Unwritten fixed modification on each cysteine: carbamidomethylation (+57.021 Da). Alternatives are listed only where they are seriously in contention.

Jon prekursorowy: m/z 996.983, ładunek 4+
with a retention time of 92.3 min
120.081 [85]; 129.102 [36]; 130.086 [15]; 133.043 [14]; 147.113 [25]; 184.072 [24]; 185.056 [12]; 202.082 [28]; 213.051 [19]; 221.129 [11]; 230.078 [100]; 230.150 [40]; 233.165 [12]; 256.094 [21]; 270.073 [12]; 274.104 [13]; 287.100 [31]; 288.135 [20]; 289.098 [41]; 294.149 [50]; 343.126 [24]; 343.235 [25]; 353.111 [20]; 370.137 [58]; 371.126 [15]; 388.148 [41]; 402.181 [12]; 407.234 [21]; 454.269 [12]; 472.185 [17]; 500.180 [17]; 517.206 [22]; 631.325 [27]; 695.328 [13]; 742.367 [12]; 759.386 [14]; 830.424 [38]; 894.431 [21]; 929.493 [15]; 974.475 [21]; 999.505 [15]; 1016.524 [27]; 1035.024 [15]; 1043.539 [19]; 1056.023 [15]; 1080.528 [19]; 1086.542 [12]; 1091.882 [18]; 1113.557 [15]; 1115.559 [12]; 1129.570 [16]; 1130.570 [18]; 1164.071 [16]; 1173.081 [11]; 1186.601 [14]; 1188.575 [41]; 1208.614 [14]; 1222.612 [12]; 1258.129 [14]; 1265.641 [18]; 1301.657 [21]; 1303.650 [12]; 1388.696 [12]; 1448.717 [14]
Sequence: NDGTFIGYKERPQDVDQREAPLNNFSVAQCQLM[Oxidation]K
Confidence: strong
Runners-up: none in contention
Formula: C170H266N50O57S2
From protein: RAC-alpha serine/threonine-protein kinase (AKT1, P31749)
Location: 31-64
Measured neutral mass: 3983.903 Da
Matched peaks:
120.081 [85] [imm. F]; 129.102 [36] [y1-H2O]; 130.086 [15] [y1-NH3]; 133.043 [14] [imm. C(cam)]; 147.113 [25] [y1]; 184.072 [24] [?]; 185.056 [12] [?]; 202.082 [28] [a2]; 213.051 [19] [b2-NH3]; 221.129 [11] [?]; 230.078 [100] [b2]; 230.150 [40] [y2-CH4SO]; 233.165 [12] [?]; 256.094 [21] [internal DGT-H2O]; 270.073 [12] [b3-NH3]; 274.104 [13] [internal DGT]; 287.100 [31] [b3]; 288.135 [20] [?]; 289.098 [41] [internal QC]; 294.149 [50] [y2]; 343.126 [24] [?]; 343.235 [25] [y3-CH4SO]; 353.111 [20] [?]; 370.137 [58] [b4-H2O]; 371.126 [15] [b4-NH3]; 388.148 [41] [b4]; 402.181 [12] [internal CQL]; 407.234 [21] [y3]; 454.269 [12] [?]; 472.185 [17] [?]; 500.180 [17] [?]; 517.206 [22] [b5-H2O]; 631.325 [27] [y5-CH4SO]; 695.328 [13] [y5]; 742.367 [12] [?]; 759.386 [14] [y6-CH4SO]; 830.424 [38] [y7-CH4SO]; 894.431 [21] [y7]; 929.493 [15] [y8-CH4SO]; 974.475 [21] [?]; 999.505 [15] [?]; 1016.524 [27] [y9-CH4SO]; 1035.024 [15] [?]; 1043.539 [19] [?]; 1056.023 [15] [?]; 1080.528 [19] [y9]; 1086.542 [12] [?]; 1091.882 [18] [?]; 1113.557 [15] [?]; 1115.559 [12] [?]; 1129.570 [16] [?]; 1130.570 [18] [?]; 1164.071 [16] [?]; 1173.081 [11] [?]; 1186.601 [14] [?]; 1188.575 [41] [?]; 1208.614 [14] [?]; 1222.612 [12] [?]; 1258.129 [14] [?]; 1265.641 [18] [b22^2]; 1301.657 [21] [?]; 1303.650 [12] [?]; 1388.696 [12] [?]; 1448.717 [14] [?]

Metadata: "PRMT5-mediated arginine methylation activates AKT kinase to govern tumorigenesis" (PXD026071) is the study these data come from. The biological source of the sample is Homo sapiens. Sample details: strain: HEK293T; material: cells; genotype: HA-AKT1 overexpression; time: 48 h post transfection; extract: HA immunoprecipitation, AKT1 gel band. The protein sample was treated with trypsin for digestion. Note that the data were acquired on Orbitrap Fusion Lumos with HCD fragmentation.